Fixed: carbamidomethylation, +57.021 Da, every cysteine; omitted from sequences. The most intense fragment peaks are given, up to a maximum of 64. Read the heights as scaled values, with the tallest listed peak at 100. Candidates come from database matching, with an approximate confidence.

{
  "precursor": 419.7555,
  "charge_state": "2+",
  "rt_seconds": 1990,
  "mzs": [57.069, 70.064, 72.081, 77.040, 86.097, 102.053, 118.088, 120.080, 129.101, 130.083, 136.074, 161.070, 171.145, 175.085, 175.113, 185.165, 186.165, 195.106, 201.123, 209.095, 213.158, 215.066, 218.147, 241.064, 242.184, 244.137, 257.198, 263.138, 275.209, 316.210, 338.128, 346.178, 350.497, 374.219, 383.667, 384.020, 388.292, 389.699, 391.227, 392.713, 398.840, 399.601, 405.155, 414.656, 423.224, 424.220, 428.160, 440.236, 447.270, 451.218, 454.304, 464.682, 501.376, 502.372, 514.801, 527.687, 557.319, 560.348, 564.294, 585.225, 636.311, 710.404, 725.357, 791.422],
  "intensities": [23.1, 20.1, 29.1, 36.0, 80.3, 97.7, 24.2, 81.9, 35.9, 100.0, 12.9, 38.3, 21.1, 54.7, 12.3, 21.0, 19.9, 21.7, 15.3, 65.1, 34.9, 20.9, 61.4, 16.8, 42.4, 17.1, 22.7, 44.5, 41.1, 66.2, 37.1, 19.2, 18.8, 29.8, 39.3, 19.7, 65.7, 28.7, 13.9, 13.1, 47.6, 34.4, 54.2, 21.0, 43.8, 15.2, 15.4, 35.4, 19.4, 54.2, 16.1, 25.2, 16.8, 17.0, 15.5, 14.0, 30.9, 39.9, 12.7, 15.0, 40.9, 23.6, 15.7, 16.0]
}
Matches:
* (pyro)-QPEILKK | probable, 95%
Modified residues: cyclisation to pyroglutamate on the N-terminus
Elemental formula: C39H67N9O11
Calculated mass: 837.4960 Da
Precursor error: +0.5 ppm
Backbone bonds with an ion: 4 of 6
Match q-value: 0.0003
Protein: UspA domain-containing protein (L484_023651, W9RS34)
Observed mass: 837.496 Da
Stretches of unproven order: Q1-P2
Fragment annotation:
  70.064 immonium P
  86.097 immonium L/I
  129.101 y(1)-H2O
  209.095 b(2)
  257.198 y(2)-H2O
  275.209 y(2)
  338.128 b(3)
  388.292 y(3)
  423.224 a(4)
  451.218 b(4)
  501.376 y(4)
  564.294 b(5)

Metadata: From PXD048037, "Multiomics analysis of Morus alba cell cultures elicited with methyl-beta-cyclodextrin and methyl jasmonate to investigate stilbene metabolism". Sampled organism(s): Morus alba. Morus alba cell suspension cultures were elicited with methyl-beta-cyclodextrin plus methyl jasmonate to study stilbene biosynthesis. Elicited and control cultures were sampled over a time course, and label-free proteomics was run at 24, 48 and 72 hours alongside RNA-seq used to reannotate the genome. Sample details: material: suspension culture cells; extract: total protein, phenol extraction, tryptic digest; time: 48 h. The digestion used trypsin. Mass spectrometer 6550 iFunnel Q-TOF LC/MS, fragmentation CID.